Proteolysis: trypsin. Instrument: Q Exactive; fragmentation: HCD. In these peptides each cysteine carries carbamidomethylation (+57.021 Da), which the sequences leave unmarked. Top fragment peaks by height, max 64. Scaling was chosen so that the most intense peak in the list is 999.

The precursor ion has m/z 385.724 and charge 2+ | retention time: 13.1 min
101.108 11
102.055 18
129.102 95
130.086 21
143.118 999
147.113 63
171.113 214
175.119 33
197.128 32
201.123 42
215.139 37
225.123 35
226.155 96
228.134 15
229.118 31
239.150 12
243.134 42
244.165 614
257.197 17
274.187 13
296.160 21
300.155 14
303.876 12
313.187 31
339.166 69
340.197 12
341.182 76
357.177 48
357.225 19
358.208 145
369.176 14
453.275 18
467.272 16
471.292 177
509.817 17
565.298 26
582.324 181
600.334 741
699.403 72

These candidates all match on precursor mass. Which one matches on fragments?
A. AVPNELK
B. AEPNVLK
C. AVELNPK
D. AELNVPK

C, that is, AVELNPK.

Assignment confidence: confident
What each peak is: 143.118 [a2]; 600.334 [y5]; 244.165 [y2]; 171.113 [b2]; 582.324 [y5-H2O]; 471.292 [y4]; 358.208 [y3]; 226.155 [y2-H2O]; 129.102 [y1-H2O]; 341.182 [y3-NH3]; 699.403 [y6]; 339.166 [int(ELN-H2O)]; 147.113 [y1]; 357.177 [int(ELN)]; 201.123 [int(VE-CO)]; 243.134 [int(EL)]; 215.139 [int(EL-CO)]; 225.123 [int(EL-H2O)]; 229.118 [int(VE)]; 130.086 [y1-NH3]; 102.055 [Imm-E]; 228.134 [int(LN)]; 300.155 [b3]; 340.197 [y3-H2O]; 101.108 [Imm-K]